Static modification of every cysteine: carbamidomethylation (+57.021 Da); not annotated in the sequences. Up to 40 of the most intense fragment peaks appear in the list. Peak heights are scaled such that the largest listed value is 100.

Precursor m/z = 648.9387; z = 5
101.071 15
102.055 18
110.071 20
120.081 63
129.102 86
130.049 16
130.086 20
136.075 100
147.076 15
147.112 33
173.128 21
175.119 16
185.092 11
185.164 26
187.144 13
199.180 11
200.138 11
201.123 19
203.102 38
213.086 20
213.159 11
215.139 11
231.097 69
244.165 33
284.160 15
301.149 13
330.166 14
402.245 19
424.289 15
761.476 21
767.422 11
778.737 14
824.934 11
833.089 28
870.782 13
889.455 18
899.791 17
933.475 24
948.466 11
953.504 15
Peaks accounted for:
175.119  y1 +R
767.422  y12++
824.934  y13++ +D
889.455  y14++ +E
953.504  y15++ +K
778.737  y19+++
833.089  y20+++ +Y
870.782  y21+++ +L
899.791  y22+++ +S
933.475  y23+++ +T
231.097  b2 +TE
330.166  b3 +V
213.086  b2-H2O
203.102  a2
173.128  internal SL-CO
185.164  internal VL-CO
187.144  internal LT-CO
201.123  internal SL
213.159  internal VL
215.139  internal LT
101.071  imm Q
102.055  imm E
110.071  imm H
136.075  imm Y
Rank 1: TEVLTSLYEEAVKEDNTIHWTRPQKPR 90%
Formula: C143H226N40O46
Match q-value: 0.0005
Order taken from the database: T1-E2, E9-V12, N16-P26

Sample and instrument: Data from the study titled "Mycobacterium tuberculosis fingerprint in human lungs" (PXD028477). The study covers Homo sapiens and Mycobacterium tuberculosis H37Rv. Sample details: material: exhaled breath condensate; extract: total protein, trypsin digest. The protease here was trypsin. Spectrometer: Q Exactive HF-X.